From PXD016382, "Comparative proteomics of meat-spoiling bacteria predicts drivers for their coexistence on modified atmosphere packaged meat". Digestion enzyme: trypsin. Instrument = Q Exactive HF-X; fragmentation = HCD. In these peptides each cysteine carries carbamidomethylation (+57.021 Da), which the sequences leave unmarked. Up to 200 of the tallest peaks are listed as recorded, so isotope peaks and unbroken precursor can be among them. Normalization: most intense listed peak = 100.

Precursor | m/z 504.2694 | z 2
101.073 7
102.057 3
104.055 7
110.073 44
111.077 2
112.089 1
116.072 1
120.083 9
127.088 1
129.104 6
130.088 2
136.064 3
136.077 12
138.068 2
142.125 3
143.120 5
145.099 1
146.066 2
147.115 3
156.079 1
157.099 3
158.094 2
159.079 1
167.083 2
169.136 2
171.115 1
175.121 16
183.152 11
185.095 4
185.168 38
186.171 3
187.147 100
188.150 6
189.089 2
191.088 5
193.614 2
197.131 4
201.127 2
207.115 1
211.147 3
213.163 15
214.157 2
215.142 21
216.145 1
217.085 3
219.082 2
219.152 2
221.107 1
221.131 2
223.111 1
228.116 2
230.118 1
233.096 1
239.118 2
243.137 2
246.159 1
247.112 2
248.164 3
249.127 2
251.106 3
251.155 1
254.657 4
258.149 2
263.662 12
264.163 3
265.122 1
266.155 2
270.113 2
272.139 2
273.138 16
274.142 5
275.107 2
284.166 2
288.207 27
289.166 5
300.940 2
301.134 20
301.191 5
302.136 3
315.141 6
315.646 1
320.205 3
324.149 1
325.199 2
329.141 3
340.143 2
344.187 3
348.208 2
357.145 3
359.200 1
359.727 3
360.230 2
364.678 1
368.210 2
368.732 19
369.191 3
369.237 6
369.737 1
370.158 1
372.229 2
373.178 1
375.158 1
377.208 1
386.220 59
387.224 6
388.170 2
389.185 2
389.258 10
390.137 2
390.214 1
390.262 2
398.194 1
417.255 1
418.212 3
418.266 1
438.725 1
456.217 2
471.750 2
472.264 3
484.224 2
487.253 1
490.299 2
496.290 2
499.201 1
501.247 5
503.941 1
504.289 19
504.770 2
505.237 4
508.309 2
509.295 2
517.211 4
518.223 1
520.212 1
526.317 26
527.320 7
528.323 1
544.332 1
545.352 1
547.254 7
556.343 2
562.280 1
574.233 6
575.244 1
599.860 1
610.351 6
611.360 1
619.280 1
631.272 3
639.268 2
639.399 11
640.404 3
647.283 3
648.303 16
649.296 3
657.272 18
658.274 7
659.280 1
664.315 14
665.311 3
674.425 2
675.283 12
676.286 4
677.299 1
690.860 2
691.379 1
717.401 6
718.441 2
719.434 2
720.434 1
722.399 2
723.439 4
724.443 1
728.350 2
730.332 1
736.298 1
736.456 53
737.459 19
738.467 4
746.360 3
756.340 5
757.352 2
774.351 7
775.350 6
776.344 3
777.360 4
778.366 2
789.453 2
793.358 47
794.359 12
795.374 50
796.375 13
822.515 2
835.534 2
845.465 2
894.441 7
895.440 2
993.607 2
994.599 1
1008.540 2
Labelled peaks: 795.374 y6 | 185.168 a2 | 175.121 y1 | 648.303 y5 | 213.163 b2 | 796.375 y6 isotope | 120.083 immonium F | 547.254 y4 | 894.441 y7 | 289.166 y2 | 777.360 y6-H2O | 418.212 y3 | 631.272 y5-NH3 | 102.057 immonium E | 186.171 a2 isotope | 895.440 y7 isotope | 778.366 y6-H2O isotope | 158.094 y1-NH3 | 389.185 y6-H2O++ | 272.139 y2-NH3 | 438.725 y7-H2O++ | 112.089 immonium R-NH3 | 398.194 y6++ | 265.122 y4-H2O++
Match: IVFTEENR (0.99)
PTMs: none
Formula: C44H70N12O15
Calculated mass: 1006.5084 Da
Precursor mass error: +15.8 ppm
Bonds covered: 7 of 7
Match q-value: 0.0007